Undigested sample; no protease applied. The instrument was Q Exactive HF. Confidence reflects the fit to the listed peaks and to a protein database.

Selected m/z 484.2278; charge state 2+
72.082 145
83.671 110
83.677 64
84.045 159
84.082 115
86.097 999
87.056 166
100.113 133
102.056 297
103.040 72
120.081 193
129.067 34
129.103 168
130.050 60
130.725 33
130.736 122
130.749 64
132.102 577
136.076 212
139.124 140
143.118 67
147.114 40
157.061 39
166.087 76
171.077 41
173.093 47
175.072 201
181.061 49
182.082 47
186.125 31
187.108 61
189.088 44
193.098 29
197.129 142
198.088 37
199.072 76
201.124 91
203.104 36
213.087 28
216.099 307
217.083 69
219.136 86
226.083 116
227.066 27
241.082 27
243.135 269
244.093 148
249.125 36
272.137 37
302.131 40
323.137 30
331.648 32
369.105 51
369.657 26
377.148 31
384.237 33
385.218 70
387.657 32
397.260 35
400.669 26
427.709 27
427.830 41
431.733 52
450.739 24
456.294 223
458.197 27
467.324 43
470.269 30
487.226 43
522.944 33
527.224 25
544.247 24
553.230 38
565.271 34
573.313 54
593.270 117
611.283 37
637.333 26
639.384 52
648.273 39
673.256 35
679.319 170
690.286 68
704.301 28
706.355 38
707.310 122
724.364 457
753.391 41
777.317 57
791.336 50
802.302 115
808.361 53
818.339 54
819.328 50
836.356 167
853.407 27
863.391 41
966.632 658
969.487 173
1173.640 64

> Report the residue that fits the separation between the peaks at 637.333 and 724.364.
The distance between the peaks is 87.031, which fits the residue mass of serine (S), 87.032.

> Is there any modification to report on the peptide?
The answer is no.

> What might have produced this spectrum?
{"NESRGYEI": "very high, 99%"}

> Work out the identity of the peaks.
84.05	immonium E-H2O
86.10	immonium L/I
87.06	a(1)
102.06	immonium E
132.10	y(1)
136.08	immonium Y
216.10	a(2)
226.08	b(2)-H2O
227.07	b(2)-NH3
243.14	y(2)-H2O
244.09	b(2)
487.23	b(4)
527.22	b(5)-NH3
544.25	b(5)
637.33	y(5)
679.32	a(6)
690.29	b(6)-NH3
706.36	y(6)-H2O
707.31	b(6)
724.36	y(6)
808.36	a(7)
818.34	b(7)-H2O
819.33	b(7)-NH3
836.36	b(7)
853.41	y(7)